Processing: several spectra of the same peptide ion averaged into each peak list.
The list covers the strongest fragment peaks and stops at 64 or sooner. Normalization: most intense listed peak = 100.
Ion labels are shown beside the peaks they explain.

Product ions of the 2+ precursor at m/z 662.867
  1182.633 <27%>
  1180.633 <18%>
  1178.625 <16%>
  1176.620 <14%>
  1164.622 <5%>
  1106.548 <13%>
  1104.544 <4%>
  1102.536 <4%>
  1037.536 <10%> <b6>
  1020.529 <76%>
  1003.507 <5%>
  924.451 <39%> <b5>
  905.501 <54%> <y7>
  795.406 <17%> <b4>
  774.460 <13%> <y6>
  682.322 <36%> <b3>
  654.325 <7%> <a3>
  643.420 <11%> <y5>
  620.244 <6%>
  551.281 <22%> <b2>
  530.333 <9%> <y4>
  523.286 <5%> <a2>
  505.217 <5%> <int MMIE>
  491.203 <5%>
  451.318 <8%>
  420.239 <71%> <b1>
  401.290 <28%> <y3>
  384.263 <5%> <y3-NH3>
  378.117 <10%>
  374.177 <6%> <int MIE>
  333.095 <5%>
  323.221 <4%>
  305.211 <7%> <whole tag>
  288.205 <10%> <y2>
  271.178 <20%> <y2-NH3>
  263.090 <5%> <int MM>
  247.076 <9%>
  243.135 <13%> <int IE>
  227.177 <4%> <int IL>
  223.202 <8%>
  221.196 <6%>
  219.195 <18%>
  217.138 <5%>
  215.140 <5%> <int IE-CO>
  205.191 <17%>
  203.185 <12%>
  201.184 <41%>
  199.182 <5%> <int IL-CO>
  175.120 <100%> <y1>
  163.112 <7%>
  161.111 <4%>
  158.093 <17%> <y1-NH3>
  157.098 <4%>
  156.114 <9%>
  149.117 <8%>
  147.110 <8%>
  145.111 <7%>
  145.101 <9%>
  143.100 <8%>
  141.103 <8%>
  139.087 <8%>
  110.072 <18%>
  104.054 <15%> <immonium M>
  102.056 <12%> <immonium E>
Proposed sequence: [iTRAQ8plex]-DMMIEILR
Certainty: 99%
Could also be: -
Modified residues: an iTRAQ 8-plex tag on the N-terminus
Formula: C50[13C]7H101N14[15N]O16S2
Calculated mass: 1323.7197 Da
Backbone bonds with an ion: 7 of 7
Source protein: Bacterioferritin (bfr, P0ABD3)
Protein's organism: Escherichia coli

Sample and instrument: Sample organism: Escherichia coli. The fragmentation method was HCD.